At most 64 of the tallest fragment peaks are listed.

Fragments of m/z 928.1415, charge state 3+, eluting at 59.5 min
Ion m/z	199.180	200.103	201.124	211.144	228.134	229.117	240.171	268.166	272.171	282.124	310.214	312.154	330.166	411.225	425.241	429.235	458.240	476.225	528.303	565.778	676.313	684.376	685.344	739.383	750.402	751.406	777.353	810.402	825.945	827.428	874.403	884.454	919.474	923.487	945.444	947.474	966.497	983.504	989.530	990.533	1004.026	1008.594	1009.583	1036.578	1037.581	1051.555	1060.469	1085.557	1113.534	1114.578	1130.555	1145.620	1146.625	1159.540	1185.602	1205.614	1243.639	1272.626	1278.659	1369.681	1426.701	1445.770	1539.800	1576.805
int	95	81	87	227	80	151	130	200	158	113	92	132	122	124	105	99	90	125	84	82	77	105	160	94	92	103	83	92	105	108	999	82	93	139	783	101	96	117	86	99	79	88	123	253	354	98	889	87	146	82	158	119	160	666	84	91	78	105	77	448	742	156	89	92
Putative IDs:
- LDTVVNNAGVM[Oxidation]LLGPIVDAPTAEWDR 99%
Modified residues: oxidation on M11
Elemental formula: C122H196N32O40S
Calculated monoisotopic mass: 2781.4007 Da
Precursor mass error: +0.7 ppm
Explained intensity: 67%
Protein: Clavaldehyde dehydrogenase (cad, Q0RGK7)
Location: 81-106
Species: Frankia alni
Residues the ladder does not order: L1-D2, N6-A8, A22-E23, W24-R26
Fragment annotation:
201.124 → a2
211.144 → internal-PI
228.134 → internal-AGV
229.117 → b2
268.166 → internal-LGP
310.214 → internal-PIV
312.154 → b3-H2O
330.166 → b3
411.225 → b4-H2O
425.241 → internal-PIVD
429.235 → b4
476.225 → y3
528.303 → b5
676.313 → y5
685.344 → y12 2+
777.353 → y6
810.402 → b8-NH3
827.428 → b8
874.403 → y7
884.454 → b9
945.444 → y8
966.497 → b10-NH3
983.504 → b10
1060.469 → y9
1113.534 → b11-NH3
1130.555 → b11
1159.540 → y10
1243.639 → b12
1272.626 → y11
1369.681 → y12
1426.701 → y13
1539.800 → y14

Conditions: The sample originates from Frankia alni ACN14a. The sample: strain: ACN14a. The proteins had been digested by trypsin. Data acquired on Q Exactive.